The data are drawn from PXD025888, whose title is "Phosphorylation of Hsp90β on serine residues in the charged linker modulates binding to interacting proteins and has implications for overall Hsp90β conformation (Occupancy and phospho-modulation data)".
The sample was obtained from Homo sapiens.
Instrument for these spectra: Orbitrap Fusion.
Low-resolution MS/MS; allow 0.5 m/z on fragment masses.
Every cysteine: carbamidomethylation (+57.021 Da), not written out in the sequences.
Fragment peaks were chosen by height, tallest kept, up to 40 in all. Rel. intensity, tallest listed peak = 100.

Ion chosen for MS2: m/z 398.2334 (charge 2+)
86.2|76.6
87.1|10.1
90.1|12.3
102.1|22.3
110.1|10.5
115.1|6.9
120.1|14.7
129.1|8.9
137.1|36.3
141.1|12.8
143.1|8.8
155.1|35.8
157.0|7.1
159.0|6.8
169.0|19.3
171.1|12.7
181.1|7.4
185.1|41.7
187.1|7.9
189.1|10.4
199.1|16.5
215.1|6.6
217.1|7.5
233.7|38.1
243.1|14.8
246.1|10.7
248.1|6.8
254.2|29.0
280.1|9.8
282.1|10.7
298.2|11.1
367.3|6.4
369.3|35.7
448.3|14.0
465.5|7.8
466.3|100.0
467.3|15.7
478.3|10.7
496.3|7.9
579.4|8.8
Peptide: ESLPALR[Label:13C(6)15N(4)]
Match probability: 0.99
Calculated monoisotopic mass: 794.4526 Da; Mass error: -0.4 ppm; Explained intensity: 53%; Cleavages seen: 5 of 6; From protein: Dynamin-2 (DNM2, P50570); Position in protein: 291-297; Organism: Homo sapiens; Precursor neutral mass: 794.452 Da; Stretches of unproven order: E1-S2
Ions assigned: 86.2 (immonium L/I), 102.1 (a1), 185.1 (y1), 189.1 (a2), 199.1 (b2-18), 217.1 (b2), 233.7 (y4(2+)), 280.1 (y2-18), 298.2 (y2), 369.3 (y3), 466.3 (y4), 467.3 (y4 iso1), 579.4 (y5)